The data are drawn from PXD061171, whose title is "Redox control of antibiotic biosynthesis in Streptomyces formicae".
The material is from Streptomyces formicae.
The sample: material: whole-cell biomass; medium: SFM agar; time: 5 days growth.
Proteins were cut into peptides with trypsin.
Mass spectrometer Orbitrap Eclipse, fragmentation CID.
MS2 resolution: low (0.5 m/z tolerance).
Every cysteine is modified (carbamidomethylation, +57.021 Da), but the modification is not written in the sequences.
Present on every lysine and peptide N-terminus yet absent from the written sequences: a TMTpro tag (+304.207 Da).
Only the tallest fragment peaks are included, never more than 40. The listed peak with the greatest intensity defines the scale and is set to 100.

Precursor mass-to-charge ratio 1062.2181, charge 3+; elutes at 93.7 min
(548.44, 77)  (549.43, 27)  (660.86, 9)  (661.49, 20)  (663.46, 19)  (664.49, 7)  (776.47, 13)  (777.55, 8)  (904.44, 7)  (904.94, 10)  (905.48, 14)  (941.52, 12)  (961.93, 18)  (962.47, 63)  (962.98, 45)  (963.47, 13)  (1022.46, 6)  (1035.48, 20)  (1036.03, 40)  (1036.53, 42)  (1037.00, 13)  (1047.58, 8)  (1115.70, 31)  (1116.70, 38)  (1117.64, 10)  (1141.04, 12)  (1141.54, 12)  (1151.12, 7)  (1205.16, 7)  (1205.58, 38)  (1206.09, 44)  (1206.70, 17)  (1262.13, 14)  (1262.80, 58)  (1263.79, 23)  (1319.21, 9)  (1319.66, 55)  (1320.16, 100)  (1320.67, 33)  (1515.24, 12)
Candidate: RFNPEVSADATWEDFPLEIDPK
Chance of being right: 90%
Elemental formula: C133[13C]14H220N30[15N]4O44; Precursor error: -1.5 ppm; Matched intensity: 42%; Bonds covered: 9 of 21; Protein: Fumarate reductase iron-sulfur subunit (KY5_4958c, A0A291QEN2); Protein positions: 31-52
Identified fragments:
(548.44, 77) [y2]  (549.43, 27) [y2 iso1]  (660.86, 9) [b9++]  (661.49, 20) [unassigned]  (663.46, 19) [y3]  (664.49, 7) [y3 iso1]  (776.47, 13) [y4]  (777.55, 8) [y4 iso1]  (904.44, 7) [unassigned]  (904.94, 10) [b13++]  (905.48, 14) [y5]  (941.52, 12) [unassigned]  (961.93, 18) [b14++]  (962.47, 63) [unassigned]  (962.98, 45) [unassigned]  (963.47, 13) [unassigned]  (1022.46, 6) [unassigned]  (1035.48, 20) [b15++]  (1036.03, 40) [unassigned]  (1036.53, 42) [unassigned]  (1037.00, 13) [unassigned]  (1047.58, 8) [b6]  (1115.70, 31) [y7]  (1116.70, 38) [b7-H2O]  (1117.64, 10) [unassigned]  (1141.04, 12) [b17++]  (1141.54, 12) [unassigned]  (1151.12, 7) [unassigned]  (1205.16, 7) [b18++]  (1205.58, 38) [unassigned]  (1206.09, 44) [unassigned]  (1206.70, 17) [unassigned]  (1262.13, 14) [b19++]  (1262.80, 58) [y8]  (1263.79, 23) [y8 iso1]  (1319.21, 9) [b20++]  (1319.66, 55) [unassigned]  (1320.16, 100) [unassigned]  (1320.67, 33) [unassigned]  (1515.24, 12) [unassigned]